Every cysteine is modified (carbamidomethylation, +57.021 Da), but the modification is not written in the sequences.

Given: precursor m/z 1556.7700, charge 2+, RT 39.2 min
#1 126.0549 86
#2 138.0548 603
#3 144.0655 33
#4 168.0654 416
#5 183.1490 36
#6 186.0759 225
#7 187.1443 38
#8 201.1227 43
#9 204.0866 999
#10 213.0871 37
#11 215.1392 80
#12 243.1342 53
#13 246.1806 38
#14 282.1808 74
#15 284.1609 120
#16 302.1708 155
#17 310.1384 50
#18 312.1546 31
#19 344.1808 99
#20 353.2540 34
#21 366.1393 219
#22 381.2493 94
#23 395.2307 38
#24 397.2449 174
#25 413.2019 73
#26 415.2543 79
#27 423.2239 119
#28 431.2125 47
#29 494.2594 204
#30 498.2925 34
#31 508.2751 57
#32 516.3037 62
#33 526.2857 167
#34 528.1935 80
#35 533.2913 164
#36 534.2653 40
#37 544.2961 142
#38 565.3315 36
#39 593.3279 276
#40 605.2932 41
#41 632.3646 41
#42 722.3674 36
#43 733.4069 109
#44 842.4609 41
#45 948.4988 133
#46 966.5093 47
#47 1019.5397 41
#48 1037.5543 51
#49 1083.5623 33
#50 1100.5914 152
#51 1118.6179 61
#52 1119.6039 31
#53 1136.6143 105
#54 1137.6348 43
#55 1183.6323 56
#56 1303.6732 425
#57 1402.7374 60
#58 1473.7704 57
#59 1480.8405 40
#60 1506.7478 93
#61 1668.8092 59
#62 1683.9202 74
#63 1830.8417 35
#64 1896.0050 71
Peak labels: none made
Candidate peptides: none found

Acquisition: Species sampled: Equus caballus. Digest: trypsin. Instrument: Q Exactive HF; fragmentation: HCD.